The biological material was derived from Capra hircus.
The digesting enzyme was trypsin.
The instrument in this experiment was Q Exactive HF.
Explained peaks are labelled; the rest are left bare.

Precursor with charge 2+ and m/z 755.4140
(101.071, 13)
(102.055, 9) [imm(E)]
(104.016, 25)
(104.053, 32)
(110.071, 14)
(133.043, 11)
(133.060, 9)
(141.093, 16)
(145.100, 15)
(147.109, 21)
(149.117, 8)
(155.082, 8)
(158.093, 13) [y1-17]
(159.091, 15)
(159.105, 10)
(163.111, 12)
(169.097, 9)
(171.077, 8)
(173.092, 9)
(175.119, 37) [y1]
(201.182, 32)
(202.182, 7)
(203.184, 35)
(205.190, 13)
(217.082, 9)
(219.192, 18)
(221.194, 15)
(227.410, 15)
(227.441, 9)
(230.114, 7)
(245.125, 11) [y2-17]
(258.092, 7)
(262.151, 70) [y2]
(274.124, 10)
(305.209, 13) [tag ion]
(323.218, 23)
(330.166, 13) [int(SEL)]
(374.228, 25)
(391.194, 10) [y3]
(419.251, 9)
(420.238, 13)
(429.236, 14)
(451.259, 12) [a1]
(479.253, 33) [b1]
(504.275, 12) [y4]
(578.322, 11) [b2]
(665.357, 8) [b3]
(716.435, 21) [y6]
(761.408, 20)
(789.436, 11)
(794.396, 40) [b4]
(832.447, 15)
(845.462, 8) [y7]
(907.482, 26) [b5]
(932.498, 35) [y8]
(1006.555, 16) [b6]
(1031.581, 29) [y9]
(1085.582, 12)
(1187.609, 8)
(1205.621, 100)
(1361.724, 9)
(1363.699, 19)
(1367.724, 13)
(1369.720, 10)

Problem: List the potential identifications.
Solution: (+304.21)-C(+71.04)VSELVIESR - strong

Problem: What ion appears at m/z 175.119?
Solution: m/z 175.119 corresponds to y1, i.e. the last residue (R), charge 1+.

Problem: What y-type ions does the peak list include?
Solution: y1, y2, y3, y4, y6, y7, y8 and y9.

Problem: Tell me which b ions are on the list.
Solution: b1, b2, b3, b4, b5 and b6.

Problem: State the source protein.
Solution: Nuclear pore complex protein Nup93 (NUP93, A0A8C2RNI1), residues 569 to 578.